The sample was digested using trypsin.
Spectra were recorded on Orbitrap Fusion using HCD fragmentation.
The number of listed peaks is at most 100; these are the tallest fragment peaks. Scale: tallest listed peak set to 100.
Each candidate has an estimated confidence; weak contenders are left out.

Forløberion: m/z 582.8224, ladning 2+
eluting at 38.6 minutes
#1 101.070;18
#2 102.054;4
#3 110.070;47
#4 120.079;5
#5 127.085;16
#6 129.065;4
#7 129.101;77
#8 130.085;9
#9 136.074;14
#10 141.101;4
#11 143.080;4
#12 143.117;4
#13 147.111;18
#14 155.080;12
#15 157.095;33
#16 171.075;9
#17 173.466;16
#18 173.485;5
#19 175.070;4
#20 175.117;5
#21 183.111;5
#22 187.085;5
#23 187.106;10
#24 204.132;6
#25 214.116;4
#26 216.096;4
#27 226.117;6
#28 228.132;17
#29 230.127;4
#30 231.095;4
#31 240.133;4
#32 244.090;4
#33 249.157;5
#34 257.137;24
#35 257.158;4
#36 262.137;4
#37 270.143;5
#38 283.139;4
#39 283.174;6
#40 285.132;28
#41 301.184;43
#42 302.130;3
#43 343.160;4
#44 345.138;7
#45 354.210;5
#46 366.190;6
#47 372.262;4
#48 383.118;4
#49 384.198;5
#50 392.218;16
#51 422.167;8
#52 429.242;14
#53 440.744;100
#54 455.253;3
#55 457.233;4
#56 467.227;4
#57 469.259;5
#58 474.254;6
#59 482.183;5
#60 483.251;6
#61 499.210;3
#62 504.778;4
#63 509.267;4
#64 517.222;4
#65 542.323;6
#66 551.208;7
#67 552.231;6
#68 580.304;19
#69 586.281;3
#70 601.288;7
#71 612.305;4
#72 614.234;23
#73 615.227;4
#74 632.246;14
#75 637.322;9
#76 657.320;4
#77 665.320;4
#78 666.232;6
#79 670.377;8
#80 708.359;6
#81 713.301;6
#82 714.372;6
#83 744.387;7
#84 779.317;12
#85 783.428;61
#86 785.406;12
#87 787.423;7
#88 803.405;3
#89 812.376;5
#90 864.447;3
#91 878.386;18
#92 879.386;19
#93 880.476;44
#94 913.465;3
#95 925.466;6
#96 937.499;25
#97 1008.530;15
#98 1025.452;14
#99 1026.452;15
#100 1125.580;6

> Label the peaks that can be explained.
y1 +K 147.111
y2 +G 204.132
y3 +P 301.184
y5 +GA 429.242
y6 +L 542.323
y8 +GA 670.377
y9 +P[+15.9949] 783.428
y9++ 392.218
y10 +P 880.476
y10++ 440.744
y11 +G 937.499
y11++ 469.259
y12 +A 1008.530
y12++ 504.778
b2 +GV 157.095
b3 +A 228.132
b11 864.447
y1-NH3 130.085
y2-NH3 187.106
y3-H2O 283.174
y4-H2O 354.210
a2 129.101
int(AG-CO) 101.070
int(GP-CO) 127.085
int(AG) 129.065
int(P[+15.9949]G-CO) 143.080
int(GP) 155.080
int(P[+15.9949]G) 171.075
int(AGP) 226.117
int(GAPG) 283.139
int(P[+15.9949]GALGA) 483.251
int(PP[+15.9949]GALG) 509.267

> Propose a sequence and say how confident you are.
1) GVAGPP[+15.9949]GALGAPGK (confidence 0.90)

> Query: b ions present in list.
b2, b3 and b11.

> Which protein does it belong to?
Collagen alpha-1(I) chain (H4Q32_017025, A0ABQ8M7K3), residues 580 to 593; the same sequence is also encoded elsewhere (other genes: 1).

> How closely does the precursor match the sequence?
Error in ppm: +0.3 (calculated m/z 582.8222).

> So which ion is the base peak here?
The signal at m/z 440.744 is annotated y10++: the last 10 residues (PPGALGAPGK), charge 2+.